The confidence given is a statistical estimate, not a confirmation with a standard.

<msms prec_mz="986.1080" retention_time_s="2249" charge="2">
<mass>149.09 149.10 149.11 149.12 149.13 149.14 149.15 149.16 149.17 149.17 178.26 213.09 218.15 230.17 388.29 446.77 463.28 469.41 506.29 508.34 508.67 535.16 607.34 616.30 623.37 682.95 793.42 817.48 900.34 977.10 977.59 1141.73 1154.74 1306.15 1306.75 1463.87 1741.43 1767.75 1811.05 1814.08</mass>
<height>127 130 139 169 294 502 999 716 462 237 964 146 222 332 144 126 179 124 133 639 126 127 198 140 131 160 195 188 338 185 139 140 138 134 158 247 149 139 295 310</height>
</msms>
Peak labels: y2 508.34, y3 623.37, y5 1154.74, y7²⁺ 682.95, b2 506.29, b3 607.34, b5 817.48, b8 1463.87, parent-H2O²⁺ 977.10, parent-NH3²⁺ 977.59
Candidates, best first:
  [TMTpro]-SNTPIK[TMTpro]VDGK[TMTpro] (confidence 99%)
Mods: a TMTpro tag on the N-terminus, a TMTpro tag on K6 and a TMTpro tag on K10
Error: +1.6 ppm
Share of listed intensity explained: 21%
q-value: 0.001
Precursor neutral mass: 1970.201 Da
Residues the ladder does not order: S1-N2, P4-I5, K6-V7, G9-K10

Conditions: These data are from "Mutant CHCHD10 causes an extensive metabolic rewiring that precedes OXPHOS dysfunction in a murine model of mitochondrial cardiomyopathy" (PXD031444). Sample origin: Mus musculus. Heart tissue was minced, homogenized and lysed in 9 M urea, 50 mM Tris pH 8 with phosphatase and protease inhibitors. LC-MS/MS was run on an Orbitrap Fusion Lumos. Conditions of this sample: material: heart. Protein digestion was performed with trypsin. Note that the data were acquired on Orbitrap Fusion Lumos with HCD fragmentation.